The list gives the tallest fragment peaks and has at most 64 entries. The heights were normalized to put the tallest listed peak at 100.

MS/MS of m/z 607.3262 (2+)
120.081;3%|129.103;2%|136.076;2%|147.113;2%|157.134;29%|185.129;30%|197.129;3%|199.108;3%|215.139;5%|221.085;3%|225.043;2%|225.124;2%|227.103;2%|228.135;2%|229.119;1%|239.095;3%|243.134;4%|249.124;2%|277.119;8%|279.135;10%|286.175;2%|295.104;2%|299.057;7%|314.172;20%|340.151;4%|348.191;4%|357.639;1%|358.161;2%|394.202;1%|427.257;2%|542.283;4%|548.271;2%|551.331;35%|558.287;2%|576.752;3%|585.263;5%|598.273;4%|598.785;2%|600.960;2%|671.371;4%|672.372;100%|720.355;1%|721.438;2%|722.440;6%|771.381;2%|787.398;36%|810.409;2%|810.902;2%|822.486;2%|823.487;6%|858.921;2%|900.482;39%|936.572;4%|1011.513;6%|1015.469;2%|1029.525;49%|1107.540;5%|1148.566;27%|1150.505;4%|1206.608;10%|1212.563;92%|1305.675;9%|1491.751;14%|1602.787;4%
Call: ALELDPNLYR[Label:13C(6)15N(4)] - almost certain
Mods: a heavy SILAC label on R10
Molecular formula: C48[13C]6H86N10[15N]4O17
Theoretical neutral mass: 1212.6378 Da
Precursor mass error: +0.0 ppm
Intensity explained: 54%
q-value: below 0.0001
Annotation:
120.081;3% "?"|129.103;2% "?"|136.076;2% "Y immonium"|147.113;2% "?"|157.134;29% "a2"|185.129;30% "b2"|197.129;3% "?"|199.108;3% "?"|215.139;5% "int. LE-CO"|221.085;3% "?"|225.043;2% "?"|225.124;2% "int. LE-H2O"|227.103;2% "?"|228.135;2% "int. NL"|229.119;1% "int. LD"|239.095;3% "?"|243.134;4% "int. LE"|249.124;2% "?"|277.119;8% "?"|279.135;10% "?"|286.175;2% "a3"|295.104;2% "?"|299.057;7% "?"|314.172;20% "b3"|340.151;4% "int. ELD-H2O"|348.191;4% "y2"|357.639;1% "?"|358.161;2% "int. ELD"|394.202;1% "y6 2+"|427.257;2% "b4"|542.283;4% "b5"|548.271;2% "?"|551.331;35% "?"|558.287;2% "y4-NH3"|576.752;3% "?"|585.263;5% "?"|598.273;4% "?"|598.785;2% "?"|600.960;2% "?"|671.371;4% "?"|672.372;100% "y5"|720.355;1% "?"|721.438;2% "?"|722.440;6% "?"|771.381;2% "?"|787.398;36% "y6"|810.409;2% "?"|810.902;2% "?"|822.486;2% "?"|823.487;6% "?"|858.921;2% "?"|900.482;39% "y7"|936.572;4% "?"|1011.513;6% "b9-H2O"|1015.469;2% "?"|1029.525;49% "b9"|1107.540;5% "?"|1148.566;27% "?"|1150.505;4% "?"|1206.608;10% "?"|1212.563;92% "?"|1305.675;9% "?"|1491.751;14% "?"|1602.787;4% "?"

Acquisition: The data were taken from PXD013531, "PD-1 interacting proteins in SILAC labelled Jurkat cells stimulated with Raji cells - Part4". Species of origin: Homo sapiens. The sample: strain: Jurkat T cells with heavy-labelled Raji B cells; material: PD-1-OST affinity-purified complexes from cell lysate; extract: Strep-Tactin affinity purification. Cleavage enzyme: trypsin. The instrument in this experiment was Orbitrap Fusion Lumos. Charge deconvolution was applied to those fragments whose charge was readable.